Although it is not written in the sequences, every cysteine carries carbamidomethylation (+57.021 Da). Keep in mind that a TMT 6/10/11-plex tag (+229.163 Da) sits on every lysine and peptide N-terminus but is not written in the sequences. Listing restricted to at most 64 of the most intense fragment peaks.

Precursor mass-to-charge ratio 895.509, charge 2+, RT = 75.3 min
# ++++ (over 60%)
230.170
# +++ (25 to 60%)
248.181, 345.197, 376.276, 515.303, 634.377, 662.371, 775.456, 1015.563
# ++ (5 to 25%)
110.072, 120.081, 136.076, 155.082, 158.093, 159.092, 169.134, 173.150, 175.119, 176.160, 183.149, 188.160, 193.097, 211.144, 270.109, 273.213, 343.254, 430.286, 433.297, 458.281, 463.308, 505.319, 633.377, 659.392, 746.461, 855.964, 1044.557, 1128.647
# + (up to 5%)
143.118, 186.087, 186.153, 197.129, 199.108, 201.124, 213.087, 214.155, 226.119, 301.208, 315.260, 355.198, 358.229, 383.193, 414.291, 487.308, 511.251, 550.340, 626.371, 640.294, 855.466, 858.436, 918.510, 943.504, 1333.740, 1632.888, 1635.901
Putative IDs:
1. DLGFLPGDLQEK (very strong, 99%)
Modified residues: only the fixed ones
Elemental formula: C76[13C]8H134N16[15N]2O24
Monoisotopic mass: 1789.0027 Da
Bond coverage: 10 of 11
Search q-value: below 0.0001
Measured neutral mass: 1789.003 Da
Interpreted peaks:
120.08 imm. F
155.08 internal PG
183.15 internal LP-CO
211.14 internal LP
230.17 tag ion
270.11 internal PGD
345.20 b1
376.28 y1
383.19 internal LPGD
430.29 a2
458.28 b2
487.31 a3
505.32 y2
511.25 internal PGDLQ
515.30 b3
633.38 y3
634.38 a4
640.29 internal PGDLQE
662.37 b4
746.46 y4
775.46 b5
918.51 y6
1015.56 y7
1044.56 b8
1128.65 y8

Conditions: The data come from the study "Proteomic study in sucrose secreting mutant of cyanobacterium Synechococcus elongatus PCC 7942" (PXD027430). The origin of the sample is Synechococcus elongatus PCC 7942 = FACHB-805. Recorded for this sample: strain: PCC 7942. Digestion of the proteins employed trypsin. Which instrument? Q Exactive HF.